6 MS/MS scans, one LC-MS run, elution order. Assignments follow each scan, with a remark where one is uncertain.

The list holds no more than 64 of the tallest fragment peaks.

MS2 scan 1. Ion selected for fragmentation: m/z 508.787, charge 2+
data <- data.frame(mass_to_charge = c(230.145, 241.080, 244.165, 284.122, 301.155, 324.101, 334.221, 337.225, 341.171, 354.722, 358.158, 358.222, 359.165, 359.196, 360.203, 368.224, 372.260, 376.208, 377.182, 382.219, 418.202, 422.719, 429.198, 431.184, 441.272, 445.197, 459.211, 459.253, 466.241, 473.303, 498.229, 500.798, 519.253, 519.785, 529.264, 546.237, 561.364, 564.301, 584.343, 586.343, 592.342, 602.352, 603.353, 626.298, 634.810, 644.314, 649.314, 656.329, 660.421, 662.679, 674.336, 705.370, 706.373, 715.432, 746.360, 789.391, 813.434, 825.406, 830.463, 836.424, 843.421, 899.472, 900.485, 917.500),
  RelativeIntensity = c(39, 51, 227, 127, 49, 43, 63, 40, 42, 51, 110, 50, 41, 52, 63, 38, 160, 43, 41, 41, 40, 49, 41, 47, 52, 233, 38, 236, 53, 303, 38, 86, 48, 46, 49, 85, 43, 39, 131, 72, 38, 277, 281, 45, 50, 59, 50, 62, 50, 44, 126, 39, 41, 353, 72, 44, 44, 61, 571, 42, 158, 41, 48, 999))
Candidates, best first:
- VSDLETKPK, probability 0.99
Calculated mass: 1015.5550 Da
Cleavages seen: 7 of 8
Neutral mass: 1015.559 Da
Order not fixed by the main ion series: P8-K9
Peak labels:
244.165 → y2
284.122 → b3-H2O
358.222 → y6^2+
359.196 → internal ETK
372.260 → y3
445.197 → internal SDLE
459.211 → internal DLET
459.253 → y8^2+
473.303 → y4
584.343 → y5-H2O
602.352 → y5
715.432 → y6
813.434 → y7-NH3
830.463 → y7
899.472 → y8-H2O
900.485 → y8-NH3
917.500 → y8

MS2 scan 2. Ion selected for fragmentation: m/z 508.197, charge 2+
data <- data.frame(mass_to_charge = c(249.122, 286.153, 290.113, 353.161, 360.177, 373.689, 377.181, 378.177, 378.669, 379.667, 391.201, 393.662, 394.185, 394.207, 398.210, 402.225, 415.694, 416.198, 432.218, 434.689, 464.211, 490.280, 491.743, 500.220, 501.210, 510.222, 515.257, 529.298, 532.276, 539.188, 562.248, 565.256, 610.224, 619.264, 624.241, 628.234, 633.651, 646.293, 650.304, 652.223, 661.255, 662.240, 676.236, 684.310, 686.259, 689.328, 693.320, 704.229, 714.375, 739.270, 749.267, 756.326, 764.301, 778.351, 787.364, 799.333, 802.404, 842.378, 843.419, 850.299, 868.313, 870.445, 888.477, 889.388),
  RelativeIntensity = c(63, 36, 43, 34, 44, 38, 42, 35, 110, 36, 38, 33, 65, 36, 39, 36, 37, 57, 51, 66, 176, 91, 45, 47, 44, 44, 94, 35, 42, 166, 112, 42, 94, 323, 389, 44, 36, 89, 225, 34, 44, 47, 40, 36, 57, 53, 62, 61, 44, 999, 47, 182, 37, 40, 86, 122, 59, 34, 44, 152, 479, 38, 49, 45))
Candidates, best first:
- FEDC(cam)SSDR, probability 0.90
Calculated mass: 1014.3713 Da
Cleavages seen: 5 of 7
Neutral mass: 1014.379 Da
Order not fixed by the main ion series: S6-R8
Peak labels:
249.122 → a2
377.181 → y3
464.211 → y4
624.241 → y5
739.270 → y6
850.299 → y7-H2O
868.313 → y7

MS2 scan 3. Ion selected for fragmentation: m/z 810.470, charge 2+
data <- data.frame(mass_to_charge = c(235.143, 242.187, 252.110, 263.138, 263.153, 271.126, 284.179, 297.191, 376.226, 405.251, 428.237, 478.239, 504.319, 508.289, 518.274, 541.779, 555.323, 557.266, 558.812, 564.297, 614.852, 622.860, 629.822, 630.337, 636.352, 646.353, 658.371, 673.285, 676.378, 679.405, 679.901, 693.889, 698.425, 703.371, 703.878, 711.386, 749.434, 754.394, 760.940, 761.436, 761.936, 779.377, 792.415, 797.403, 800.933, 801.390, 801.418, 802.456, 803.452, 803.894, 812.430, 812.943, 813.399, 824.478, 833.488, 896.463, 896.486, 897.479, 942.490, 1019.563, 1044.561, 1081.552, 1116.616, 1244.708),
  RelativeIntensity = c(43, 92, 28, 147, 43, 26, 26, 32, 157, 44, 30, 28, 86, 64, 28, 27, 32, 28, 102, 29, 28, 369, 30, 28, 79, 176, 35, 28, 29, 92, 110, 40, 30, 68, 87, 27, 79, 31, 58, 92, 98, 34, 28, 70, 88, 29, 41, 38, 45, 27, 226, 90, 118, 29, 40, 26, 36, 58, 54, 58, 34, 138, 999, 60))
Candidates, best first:
- VYLKPGNVIQFVSR, probability 0.98
Calculated mass: 1618.9195 Da
Cleavages seen: 9 of 13
Protein match: Uncharacterized protein (EDS130_LOCUS15535, A0A816DB62)
Neutral mass: 1618.925 Da
Order not fixed by the main ion series: G6-V8, F11-V12, S13-R14
Peak labels:
235.143 → a2
242.187 → internal LK
263.138 → b2
376.226 → b3
405.251 → internal YLK
504.319 → b4
508.289 → y4
558.812 → y10^2+
622.860 → y11^2+
636.352 → y5
679.405 → y12^2+
679.901 → b12^2+
749.434 → y6
760.940 → y13^2+
761.436 → y13^2+ M+1
761.936 → y13^2+ M+2
1019.563 → y9
1116.616 → y10
1244.708 → y11

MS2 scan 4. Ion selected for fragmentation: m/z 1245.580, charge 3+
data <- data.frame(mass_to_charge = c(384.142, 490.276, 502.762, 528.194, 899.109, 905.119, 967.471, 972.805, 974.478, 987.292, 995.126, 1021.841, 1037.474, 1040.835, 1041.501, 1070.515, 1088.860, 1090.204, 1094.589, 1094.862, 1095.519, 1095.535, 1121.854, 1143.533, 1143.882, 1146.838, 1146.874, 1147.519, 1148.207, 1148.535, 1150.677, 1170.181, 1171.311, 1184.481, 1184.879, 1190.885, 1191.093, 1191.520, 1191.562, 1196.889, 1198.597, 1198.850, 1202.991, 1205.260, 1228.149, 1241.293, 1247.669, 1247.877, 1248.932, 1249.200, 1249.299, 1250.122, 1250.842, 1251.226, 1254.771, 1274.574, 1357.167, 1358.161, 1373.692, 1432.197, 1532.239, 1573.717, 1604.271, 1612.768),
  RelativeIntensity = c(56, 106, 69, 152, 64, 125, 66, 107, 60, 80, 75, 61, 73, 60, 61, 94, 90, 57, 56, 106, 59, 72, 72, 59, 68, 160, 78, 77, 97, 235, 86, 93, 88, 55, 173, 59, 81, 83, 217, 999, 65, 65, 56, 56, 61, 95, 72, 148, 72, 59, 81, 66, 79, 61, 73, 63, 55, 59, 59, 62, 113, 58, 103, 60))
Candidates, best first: not identified
Neutral mass: 3733.718 Da

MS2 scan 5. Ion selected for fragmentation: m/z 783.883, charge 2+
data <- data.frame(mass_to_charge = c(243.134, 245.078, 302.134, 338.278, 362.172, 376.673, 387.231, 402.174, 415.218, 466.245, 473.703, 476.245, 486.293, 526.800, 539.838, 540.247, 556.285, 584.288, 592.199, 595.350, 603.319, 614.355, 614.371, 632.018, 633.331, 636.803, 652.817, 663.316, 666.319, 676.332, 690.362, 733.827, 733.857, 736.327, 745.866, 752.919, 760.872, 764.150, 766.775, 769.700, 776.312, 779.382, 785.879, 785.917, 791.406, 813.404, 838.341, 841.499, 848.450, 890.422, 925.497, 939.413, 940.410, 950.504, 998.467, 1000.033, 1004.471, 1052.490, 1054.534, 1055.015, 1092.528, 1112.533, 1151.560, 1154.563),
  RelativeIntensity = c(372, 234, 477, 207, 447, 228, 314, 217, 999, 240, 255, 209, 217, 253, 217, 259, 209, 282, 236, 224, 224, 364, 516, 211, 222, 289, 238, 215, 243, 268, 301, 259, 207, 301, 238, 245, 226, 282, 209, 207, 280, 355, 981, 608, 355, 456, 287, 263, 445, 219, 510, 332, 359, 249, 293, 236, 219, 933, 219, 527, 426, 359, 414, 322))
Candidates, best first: no reliable match
Neutral mass: 1565.751 Da

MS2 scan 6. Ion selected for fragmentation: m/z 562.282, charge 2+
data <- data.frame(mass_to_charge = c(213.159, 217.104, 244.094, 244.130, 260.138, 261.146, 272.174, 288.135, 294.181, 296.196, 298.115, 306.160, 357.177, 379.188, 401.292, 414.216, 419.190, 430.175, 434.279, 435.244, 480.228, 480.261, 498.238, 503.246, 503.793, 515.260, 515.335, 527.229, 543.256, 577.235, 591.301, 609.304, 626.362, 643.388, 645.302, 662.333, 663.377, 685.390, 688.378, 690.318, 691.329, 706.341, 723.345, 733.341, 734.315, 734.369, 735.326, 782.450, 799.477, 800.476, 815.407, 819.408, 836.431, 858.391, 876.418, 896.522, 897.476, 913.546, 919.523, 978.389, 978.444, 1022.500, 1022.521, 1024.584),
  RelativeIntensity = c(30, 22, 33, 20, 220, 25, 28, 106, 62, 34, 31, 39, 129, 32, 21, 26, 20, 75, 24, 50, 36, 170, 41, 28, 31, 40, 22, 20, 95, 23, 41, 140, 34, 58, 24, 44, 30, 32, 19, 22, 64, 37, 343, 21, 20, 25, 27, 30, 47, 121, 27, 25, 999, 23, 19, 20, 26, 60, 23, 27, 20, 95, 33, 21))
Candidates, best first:
- TWLNEWFK, probability 0.98
Calculated mass: 1122.5498 Da
Cleavages seen: 5 of 7
Neutral mass: 1122.549 Da
Order not fixed by the main ion series: T1-W2, F7-K8
Peak labels:
244.094 → internal NE
260.138 → a2
288.135 → b2
294.181 → y2
357.177 → internal LNE
414.216 → internal WLN
430.175 → internal NEW
480.261 → y3
498.238 → b4-NH3
503.246 → y7-NH3^2+
515.260 → b4
543.256 → internal WLNE
609.304 → y4
723.345 → y5
819.408 → y6-NH3
836.431 → y6

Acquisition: The analysed material came from Adineta vaga. Recorded for this sample: material: whole animal soluble protein extract. Digestion of the proteins employed trypsin. The mass spectrometer used for acquisition was timsTOF Pro.